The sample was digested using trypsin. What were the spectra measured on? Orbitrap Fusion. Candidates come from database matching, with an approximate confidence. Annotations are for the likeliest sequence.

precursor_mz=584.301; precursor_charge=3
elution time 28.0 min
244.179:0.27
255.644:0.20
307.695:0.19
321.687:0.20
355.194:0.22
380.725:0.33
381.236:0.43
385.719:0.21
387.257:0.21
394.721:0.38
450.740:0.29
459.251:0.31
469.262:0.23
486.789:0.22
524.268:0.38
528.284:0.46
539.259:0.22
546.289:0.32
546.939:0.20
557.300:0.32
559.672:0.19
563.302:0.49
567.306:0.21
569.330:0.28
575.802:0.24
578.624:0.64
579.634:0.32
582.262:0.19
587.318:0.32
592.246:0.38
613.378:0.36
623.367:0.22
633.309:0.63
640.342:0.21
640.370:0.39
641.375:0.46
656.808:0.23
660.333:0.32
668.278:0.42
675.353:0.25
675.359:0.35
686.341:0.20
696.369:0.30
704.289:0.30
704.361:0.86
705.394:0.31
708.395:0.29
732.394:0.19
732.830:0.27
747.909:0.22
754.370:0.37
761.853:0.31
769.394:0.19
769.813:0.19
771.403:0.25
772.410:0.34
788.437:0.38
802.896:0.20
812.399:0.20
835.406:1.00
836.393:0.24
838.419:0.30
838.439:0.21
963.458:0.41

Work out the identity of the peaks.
{"704.361": "y6", "835.406": "y7 +M", "963.458": "y8 +Q", "528.284": "b4", "641.375": "b5 +I", "788.437": "b6 +F", "394.721": "b6²⁺", "524.268": "b8²⁺ +QM", "633.309": "b10²⁺ +AM(ox)", "754.370": "b12²⁺ +LE", "802.896": "b13²⁺ +P", "355.194": "y3-H2O", "469.262": "y4-NH3", "569.330": "y5-CH4SO", "686.341": "y6-H2O", "381.236": "b3-H2O", "255.644": "b4-H2O²⁺", "623.367": "b5-H2O", "771.403": "b6-NH3", "385.719": "b6-H2O²⁺", "613.378": "a5", "578.624": "precursor-NH3³⁺"}

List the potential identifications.
KRNEIFQMAM(ox)LEPK
ID confidence: 0.99
Next best: n/a

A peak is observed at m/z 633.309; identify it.
Peak at m/z 633.309, assigned b10²⁺: the first 10 residues (KRNEIFQMAM), charge 2+.

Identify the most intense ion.
m/z 835.406 is identified as y7, representing the last 7 residues (MAMLEPK), charge 1+.